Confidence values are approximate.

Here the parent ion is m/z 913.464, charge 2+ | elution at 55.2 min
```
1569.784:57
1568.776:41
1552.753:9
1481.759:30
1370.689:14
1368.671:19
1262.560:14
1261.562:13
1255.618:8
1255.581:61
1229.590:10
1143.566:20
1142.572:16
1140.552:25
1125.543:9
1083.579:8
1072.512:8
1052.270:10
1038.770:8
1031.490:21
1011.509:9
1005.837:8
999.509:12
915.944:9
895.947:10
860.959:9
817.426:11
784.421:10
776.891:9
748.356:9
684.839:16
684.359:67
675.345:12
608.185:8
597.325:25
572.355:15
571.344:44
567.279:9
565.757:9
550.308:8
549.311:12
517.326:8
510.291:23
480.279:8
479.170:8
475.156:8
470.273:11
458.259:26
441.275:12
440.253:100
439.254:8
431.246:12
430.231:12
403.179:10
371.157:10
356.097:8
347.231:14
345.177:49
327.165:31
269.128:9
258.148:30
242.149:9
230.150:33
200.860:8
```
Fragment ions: 230.15 -> a2 | 258.15 -> b2 | 327.17 -> b3-H2O | 345.18 -> b3 | 347.23 -> y3 | 440.25 -> b4-H2O | 458.26 -> b4 | 510.29 -> y4 | 571.34 -> b5 | 597.33 -> y5 | 684.36 -> y6 | 684.84 -> y12^2 | 1011.51 -> y9 | 1125.54 -> b10-NH3 | 1140.55 -> y10 | 1142.57 -> b10 | 1143.57 -> b10 iso1 | 1229.59 -> b11 | 1255.58 -> y11 | 1368.67 -> y12 | 1481.76 -> y13 | 1568.78 -> y14 | 1569.78 -> y14 iso1
Possible peptides:
1. [Carbamidomethyl]-TVSLLDENNVSSYLSK (prob. 55%)

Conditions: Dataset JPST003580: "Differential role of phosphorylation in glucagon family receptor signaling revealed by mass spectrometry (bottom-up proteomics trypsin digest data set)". This sample is of Homo sapiens origin. Experimental condition: strain: FreeStyle 293-F; material: cells; treatment: glucagon (1-29); dose: 1 µM; time: 10 min. The peptides come from proteins digested with trypsin.